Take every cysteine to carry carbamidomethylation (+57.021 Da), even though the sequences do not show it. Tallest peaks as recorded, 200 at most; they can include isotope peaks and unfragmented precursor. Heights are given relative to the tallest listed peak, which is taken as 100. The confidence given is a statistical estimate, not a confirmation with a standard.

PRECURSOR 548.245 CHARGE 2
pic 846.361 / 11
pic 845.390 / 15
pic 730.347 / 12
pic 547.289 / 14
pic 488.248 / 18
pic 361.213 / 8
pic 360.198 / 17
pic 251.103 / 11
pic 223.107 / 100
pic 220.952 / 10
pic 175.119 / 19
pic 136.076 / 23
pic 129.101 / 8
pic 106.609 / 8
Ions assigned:
| m/z | ion |
|---|---|
| 175.119 | y1 |
| 360.198 | y3 |
| 488.248 | y4 |
| 730.347 | y6 |
| 845.390 | y7 |
| 251.103 | b2 |
| 223.107 | a2 |
| 136.076 | immonium Y |
Candidates, best first: {"SYDNQQGQR": "99%"}
Modifications: none
Chemical formula: C43H66N16O18
Theoretical neutral mass: 1094.4741 Da
Cleavages seen: 5 of 8
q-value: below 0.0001
Protein match: Single-stranded DNA-binding protein (ssb, P66854)
Precursor neutral mass: 1094.475 Da
Order taken from the database: S1-Y2, N4-Q5, G7-Q8

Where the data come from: The study covers Streptococcus pneumoniae TIGR4 and Streptococcus pneumoniae D39. Protein cleavage by trypsin. The peptides were measured on Q Exactive HF.